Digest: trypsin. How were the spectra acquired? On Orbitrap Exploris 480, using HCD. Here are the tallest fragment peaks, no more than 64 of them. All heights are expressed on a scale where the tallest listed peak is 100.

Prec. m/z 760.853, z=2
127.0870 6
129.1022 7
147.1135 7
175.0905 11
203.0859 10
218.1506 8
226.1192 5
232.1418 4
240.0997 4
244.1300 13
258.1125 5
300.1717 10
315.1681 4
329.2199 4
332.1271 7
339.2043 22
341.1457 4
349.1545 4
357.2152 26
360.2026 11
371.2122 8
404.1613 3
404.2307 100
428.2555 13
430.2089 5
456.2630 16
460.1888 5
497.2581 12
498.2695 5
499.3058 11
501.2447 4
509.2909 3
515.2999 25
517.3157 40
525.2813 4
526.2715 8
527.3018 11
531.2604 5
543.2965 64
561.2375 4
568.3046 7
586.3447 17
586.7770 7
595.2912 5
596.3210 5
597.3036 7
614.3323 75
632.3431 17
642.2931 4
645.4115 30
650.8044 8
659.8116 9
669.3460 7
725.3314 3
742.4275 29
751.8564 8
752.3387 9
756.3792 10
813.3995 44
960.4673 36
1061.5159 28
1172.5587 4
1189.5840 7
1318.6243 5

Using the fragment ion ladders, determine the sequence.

The uncharged mass of the precursor at m/z 760.853 (2+) is 1519.691 Da.

From a start of water plus a proton (19.018), the y ions read from the C-terminal end:
y2 232.1418: +213.1240 = a gap, perhaps G + R, or N + V
y? 360.2026: +128.0608 = a gap, perhaps Q, or A + G
y? 497.2581: +137.0555 = H
y? 568.3046: +71.0465 = A
y? 669.3460: +101.0414 = T
y? 756.3792: +87.0332 = S
y? 813.3995: +57.0203 = G
y? 960.4673: +147.0678 = F
y? 1061.5159: +101.0486 = T
y? 1189.5840: +128.0681 = Q
y? 1318.6243: +129.0403 = E
Delta (MH+ - last y): 202.07 = a gap, perhaps A + M, or C + V, or D + S

With a proton (1.007) as the starting point, the b ladder from the N-terminus reads:
b2 203.0859: +202.0786 = a gap, perhaps A + M, or C + V, or D + S, or T + T
b3 332.1271: +129.0412 = E
b4 460.1888: +128.0617 = Q
b5 561.2375: +101.0487 = T

The steps fix [gap 202.0786]EQTFGSTAH[gap 128.0608][gap 213.1240], where a mass stands for residues that they leave open.

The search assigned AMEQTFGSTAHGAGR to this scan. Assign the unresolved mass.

Gap 202.0786 -> AM (202.078)
Gap 128.0608 -> GA (128.059)
Gap 213.1240 -> GR (213.123)
The whole peptide comes to 1519.684 Da, against 1519.691 measured.

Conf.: confident, 99%
Ions assigned: 175.0905 (a2), 203.0859 (b2), 232.1418 (y2), 332.1271 (b3), 360.2026 (y4), 460.1888 (b4), 497.2581 (y5), 531.2604 (y11++), 561.2375 (b5), 568.3046 (y6), 586.7770 (y12-NH3++), 595.2912 (y12++), 650.8044 (y13-H2O++), 659.8116 (y13++), 669.3460 (y7), 725.3314 (y14++), 751.8564 (precursor-H2O++), 752.3387 (precursor-NH3++), 756.3792 (y8), 813.3995 (y9), 960.4673 (y10), 1061.5159 (y11), 1172.5587 (y12-NH3), 1189.5840 (y12), 1318.6243 (y13)